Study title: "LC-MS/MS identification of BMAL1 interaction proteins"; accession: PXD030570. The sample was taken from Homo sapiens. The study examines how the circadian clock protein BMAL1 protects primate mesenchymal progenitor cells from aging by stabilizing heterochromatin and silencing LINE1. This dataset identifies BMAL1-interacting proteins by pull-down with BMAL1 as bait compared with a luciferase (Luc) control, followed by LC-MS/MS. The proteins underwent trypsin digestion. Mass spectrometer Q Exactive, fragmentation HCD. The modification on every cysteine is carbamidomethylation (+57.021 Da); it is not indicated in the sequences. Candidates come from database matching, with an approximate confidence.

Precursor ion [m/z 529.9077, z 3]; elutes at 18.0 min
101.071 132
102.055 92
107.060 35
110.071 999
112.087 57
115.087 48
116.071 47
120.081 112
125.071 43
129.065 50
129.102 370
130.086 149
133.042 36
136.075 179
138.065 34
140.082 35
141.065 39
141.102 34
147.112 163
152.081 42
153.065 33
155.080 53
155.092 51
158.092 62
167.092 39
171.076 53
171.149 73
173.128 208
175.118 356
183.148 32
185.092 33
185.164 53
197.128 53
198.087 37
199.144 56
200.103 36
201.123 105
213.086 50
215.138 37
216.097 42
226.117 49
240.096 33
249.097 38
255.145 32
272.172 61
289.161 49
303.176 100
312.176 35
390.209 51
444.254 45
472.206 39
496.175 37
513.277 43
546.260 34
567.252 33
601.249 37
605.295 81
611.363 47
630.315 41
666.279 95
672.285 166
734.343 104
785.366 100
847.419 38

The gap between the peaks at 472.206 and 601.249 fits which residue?
For a gap of 129.043, the match is glutamate (E), with residue mass 129.043.

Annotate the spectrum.
175.118 [y1 +R] | 312.176 [y2 +H] | 472.206 [y3 +C] | 601.249 [y4 +E] | 672.285 [y5 +A] | 785.366 [y6 +L] | 496.175 [b4] | 666.279 [b6 +IG] | 158.092 [y1-17] | 249.097 [b2-17] | 101.071 [imm(Q)] | 102.055 [imm(E)] | 110.071 [imm(H)] | 112.087 [imm(R-17)] | 133.042 [imm(C(cam))]

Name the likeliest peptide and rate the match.
HQDDIGHLAECHR - 99%

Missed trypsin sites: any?
Missed cleavages: none.

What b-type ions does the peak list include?
b4 and b6.

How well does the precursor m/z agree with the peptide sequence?
The calculated value is m/z 529.9076, and the resulting error is +0.3 ppm.